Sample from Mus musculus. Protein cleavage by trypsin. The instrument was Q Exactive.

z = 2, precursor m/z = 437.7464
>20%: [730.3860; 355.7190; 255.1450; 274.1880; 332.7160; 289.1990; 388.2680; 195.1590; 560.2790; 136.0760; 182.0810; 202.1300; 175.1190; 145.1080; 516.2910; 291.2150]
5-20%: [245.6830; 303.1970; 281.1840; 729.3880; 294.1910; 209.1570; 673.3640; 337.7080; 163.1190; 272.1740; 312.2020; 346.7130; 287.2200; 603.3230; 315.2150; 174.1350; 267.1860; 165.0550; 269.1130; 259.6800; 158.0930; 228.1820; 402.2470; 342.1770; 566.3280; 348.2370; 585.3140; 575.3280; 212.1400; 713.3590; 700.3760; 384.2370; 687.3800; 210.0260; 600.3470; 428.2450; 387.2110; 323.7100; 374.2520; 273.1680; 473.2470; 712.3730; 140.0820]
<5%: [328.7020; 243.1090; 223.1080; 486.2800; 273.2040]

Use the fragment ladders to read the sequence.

The neutral mass calculated from the precursor m/z 437.7464 and charge 2+ is 873.478 Da.

y series, read from the C-terminus, beginning at water plus a proton (19.018):
y1 175.1190: +156.1012 = R
y2 272.1740: +97.0550 = P
y4 473.2470: +201.0730 = a gap that fits N + S (order open)
y5 560.2790: +87.0320 = S
y6 673.3640: +113.0850 = L/I
How far from the last y ion to MH+? 201.12 = G with the terminal +144.10

b fragments, read from the N-terminus, starting with one proton (1.007):
b1 202.1300: +201.1227 = G with the terminal +144.10
b2 315.2150: +113.0850 = L/I
b3 402.2470: +87.0320 = S
b4 516.2910: +114.0440 = N
b5 603.3230: +87.0320 = S
b6 700.3760: +97.0530 = P
Whole peptide (MH+, less water) minus the last b ion: 156.10 = R

It matches (itraq4)-GISNSPR, which is 873.479 Da by calculation. The mass differences alone cannot distinguish L from I.

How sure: 0.99
Annotation:
  145.1080 whole tag
  158.0930 y1-NH3
  174.1350 a1
  175.1190 y1
  202.1300 b1
  255.1450 y2-NH3
  272.1740 y2
  287.2200 a2
  315.2150 b2
  342.1770 y3-NH3
  374.2520 a3
  384.2370 b3-H2O
  402.2470 b3
  473.2470 y4
  516.2910 b4
  560.2790 y5
  575.3280 a5
  585.3140 b5-H2O
  603.3230 b5
  673.3640 y6
  700.3760 b6